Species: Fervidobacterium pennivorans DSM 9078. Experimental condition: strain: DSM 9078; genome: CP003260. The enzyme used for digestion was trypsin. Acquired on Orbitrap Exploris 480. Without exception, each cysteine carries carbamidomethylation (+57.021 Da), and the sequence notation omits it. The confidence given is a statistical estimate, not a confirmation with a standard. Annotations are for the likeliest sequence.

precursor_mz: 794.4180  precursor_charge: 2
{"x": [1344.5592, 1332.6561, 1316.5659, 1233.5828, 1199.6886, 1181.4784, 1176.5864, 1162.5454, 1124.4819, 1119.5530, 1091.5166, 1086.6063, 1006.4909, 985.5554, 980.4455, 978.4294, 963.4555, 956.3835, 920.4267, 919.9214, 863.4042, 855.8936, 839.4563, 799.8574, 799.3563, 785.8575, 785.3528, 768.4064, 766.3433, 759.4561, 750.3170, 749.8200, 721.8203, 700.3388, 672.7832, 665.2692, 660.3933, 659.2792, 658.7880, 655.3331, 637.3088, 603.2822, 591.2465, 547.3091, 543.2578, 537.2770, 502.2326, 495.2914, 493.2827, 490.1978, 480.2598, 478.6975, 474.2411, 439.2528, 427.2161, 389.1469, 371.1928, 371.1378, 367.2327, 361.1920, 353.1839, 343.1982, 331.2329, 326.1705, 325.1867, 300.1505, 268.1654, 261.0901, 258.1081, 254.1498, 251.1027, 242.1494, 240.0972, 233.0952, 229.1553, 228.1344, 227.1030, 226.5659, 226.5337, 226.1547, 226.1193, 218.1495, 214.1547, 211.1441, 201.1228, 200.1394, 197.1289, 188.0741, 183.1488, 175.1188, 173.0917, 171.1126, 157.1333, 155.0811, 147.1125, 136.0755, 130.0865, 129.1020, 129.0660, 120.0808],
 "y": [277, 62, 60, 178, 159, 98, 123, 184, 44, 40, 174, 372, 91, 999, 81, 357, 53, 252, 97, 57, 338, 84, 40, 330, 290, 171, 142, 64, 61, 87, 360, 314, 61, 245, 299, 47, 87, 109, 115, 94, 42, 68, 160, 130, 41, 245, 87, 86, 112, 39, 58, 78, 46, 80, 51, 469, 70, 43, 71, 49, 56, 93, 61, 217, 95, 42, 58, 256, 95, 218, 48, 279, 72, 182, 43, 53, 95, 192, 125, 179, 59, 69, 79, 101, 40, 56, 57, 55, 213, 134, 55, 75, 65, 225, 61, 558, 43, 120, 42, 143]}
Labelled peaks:
* 147.11 = y(1)
* 218.15 = y(2)
* 331.23 = y(3)
* 547.31 = y(5)
* 660.39 = y(6)
* 759.46 = y(7)
* 985.56 = y(9)
* 493.28 = y(9)^2+
* 1086.61 = y(10)
* 1199.69 = y(11)
* 261.09 = b(2)
* 389.15 = b(3)
* 502.23 = b(4)
* 603.28 = b(5)
* 700.34 = b(6)
* 129.10 = y(1)-H2O
* 130.09 = y(1)-NH3
* 200.14 = y(2)-H2O
* 201.12 = y(2)-NH3
* 371.14 = b(3)-H2O
* 233.10 = a(2)
* 474.24 = a(4)
* 325.19 = int. QLT-H2O
* 326.17 = int. PEV
* 343.20 = int. QLT
* 353.18 = int. EQL-H2O
* 371.19 = int. EQL
* 427.22 = int. TPEV
* 439.25 = int. PEVI
* 655.33 = int. PEVISE
Top candidate: MEQLTPEVISELAK
Est. probability: 99%
Mods: none
Precursor error: -0.7 ppm
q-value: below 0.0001
Protein: ATP synthase subunit c (atpE, H9UB90)
Position in protein: 1-14